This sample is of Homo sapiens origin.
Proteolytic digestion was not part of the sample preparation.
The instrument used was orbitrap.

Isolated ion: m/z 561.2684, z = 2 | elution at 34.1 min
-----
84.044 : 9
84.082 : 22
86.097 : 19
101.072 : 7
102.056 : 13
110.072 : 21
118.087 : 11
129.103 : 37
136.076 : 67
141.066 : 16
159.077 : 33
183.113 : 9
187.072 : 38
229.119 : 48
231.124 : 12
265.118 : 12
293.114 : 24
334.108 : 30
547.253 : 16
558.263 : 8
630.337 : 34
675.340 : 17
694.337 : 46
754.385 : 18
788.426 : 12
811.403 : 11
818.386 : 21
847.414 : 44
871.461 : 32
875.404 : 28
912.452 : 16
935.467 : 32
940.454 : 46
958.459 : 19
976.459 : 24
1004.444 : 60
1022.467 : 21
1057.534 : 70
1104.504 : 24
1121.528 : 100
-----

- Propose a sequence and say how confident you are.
  GEM[+15.9949]IKHYEV 99%

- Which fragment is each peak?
  118.09  y1
547.25  y4
675.34  y5
788.43  y6
935.47  y7
187.07  b2
334.11  b3
875.40  b7
1004.44  b8
229.12  y2-H2O
558.26  b5-NH3
694.34  b6-H2O
940.45  b8-CH4SO
159.08  a2
847.41  a7
976.46  a8
1121.53  parent
265.12  internal-YE-CO
293.11  internal-YE
84.04  imm(E-H2O)
84.08  imm(K-NH3)
86.10  imm(L/I)
102.06  imm(E)
110.07  imm(H)
136.08  imm(Y)

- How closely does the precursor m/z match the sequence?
  The calculated value is m/z 561.2684, and the resulting error is 0.0 ppm.

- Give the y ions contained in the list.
  y1, y4, y5, y6 and y7.